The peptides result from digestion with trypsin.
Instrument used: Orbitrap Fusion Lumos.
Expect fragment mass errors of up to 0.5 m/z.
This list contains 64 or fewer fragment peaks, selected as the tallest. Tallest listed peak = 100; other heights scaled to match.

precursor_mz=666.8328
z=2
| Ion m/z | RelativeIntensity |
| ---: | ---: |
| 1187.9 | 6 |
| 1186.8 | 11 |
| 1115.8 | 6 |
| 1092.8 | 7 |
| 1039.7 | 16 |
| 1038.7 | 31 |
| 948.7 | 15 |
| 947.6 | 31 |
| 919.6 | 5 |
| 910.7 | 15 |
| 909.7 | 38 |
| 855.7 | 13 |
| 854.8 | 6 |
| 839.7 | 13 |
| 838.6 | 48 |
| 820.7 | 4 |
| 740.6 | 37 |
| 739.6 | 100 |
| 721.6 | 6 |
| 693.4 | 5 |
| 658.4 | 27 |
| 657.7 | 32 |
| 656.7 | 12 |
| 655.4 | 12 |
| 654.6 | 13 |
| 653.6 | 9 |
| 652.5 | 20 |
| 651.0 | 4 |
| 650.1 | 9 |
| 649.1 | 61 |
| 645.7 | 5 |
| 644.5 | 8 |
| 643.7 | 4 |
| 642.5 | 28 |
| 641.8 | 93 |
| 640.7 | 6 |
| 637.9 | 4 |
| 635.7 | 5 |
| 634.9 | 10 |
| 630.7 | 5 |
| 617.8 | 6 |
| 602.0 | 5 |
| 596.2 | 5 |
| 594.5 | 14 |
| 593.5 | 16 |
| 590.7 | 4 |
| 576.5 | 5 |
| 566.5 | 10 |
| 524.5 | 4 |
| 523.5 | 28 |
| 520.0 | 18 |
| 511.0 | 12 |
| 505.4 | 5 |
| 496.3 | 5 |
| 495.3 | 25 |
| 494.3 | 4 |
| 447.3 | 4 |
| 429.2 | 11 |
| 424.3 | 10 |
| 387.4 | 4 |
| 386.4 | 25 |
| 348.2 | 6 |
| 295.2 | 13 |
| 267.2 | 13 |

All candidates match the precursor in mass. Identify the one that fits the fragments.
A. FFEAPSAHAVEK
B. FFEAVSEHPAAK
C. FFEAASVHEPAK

B, sequence FFEAVSEHPAAK. How many b and y ions match? 10 for A, 16 for B and 12 for C.

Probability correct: 0.99
Peak annotations:
739.6,y7
838.6,y8
909.7,y9
740.6,y7 iso1
657.7,precursor-H2O(2+)
1038.7,y10
947.6,b8
523.5,y5
495.3,b4
386.4,y4
652.5,y6
520.0,y10(2+)
593.5,y11(2+)
1039.7,y10 iso1
948.7,b8 iso1
910.7,y9 iso1
594.5,b5
295.2,b2
839.7,y8 iso1
511.0,y10-H2O(2+)
1186.8,b11
566.5,a5
424.3,b3
653.6,y6 iso1
1187.9,b11 iso1
1115.8,b10
721.6,y7-H2O
505.4,y5-H2O
919.6,a8
576.5,b5-H2O
496.3,b4 iso1
524.5,y5 iso1
820.7,y8-H2O
387.4,y4 iso1